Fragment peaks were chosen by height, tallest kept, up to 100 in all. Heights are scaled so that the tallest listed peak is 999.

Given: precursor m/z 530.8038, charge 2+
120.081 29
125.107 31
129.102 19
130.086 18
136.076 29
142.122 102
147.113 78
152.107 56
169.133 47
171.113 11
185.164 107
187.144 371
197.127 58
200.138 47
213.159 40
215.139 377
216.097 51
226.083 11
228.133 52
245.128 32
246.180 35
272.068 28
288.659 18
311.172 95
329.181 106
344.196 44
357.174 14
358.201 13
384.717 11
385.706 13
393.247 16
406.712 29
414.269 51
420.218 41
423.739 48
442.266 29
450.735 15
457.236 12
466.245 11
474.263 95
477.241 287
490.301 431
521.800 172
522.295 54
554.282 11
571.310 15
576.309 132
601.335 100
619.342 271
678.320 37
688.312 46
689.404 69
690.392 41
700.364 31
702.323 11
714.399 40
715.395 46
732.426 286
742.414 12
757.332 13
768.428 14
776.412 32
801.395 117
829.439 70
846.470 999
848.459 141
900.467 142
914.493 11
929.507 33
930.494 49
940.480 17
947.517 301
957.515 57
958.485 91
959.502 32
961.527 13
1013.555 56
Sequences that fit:
1) LTNLEPFVK | 99%
Molecular formula: C50H81N11O14
Protein's organism: Homo sapiens
Neutral mass: 1059.593 Da
What each peak is: y1 = 147.113, y2 = 246.180, y3 = 393.247, y4 = 490.301, y5 = 619.342, y6 = 732.426, y7 = 846.470, y7 2+ = 423.739, y8 = 947.517, y8 2+ = 474.263, b2 = 215.139, b3 = 329.181, b4 = 442.266, b5 = 571.310, b8 = 914.493, y1-H2O = 129.102, y1-NH3 = 130.086, y5-H2O = 601.335, y6-NH3 = 715.395, y6-NH3 2+ = 358.201, y7-NH3 = 829.439, y8-H2O = 929.507, y8-NH3 = 930.494, b2-H2O = 197.127, b3-H2O = 311.172, b5-NH3 = 554.282, a2 = 187.144, a4 = 414.269, parent-H2O 2+ = 521.800, parent-NH3 2+ = 522.295, internal NL-CO = 200.138, internal TN = 216.097, internal NL = 228.133, internal PF = 245.128, internal PFV = 344.196, internal NLE = 357.174, imm(F) = 120.081

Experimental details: Species sampled: Homo sapiens. Peptides were fragmented with HCD.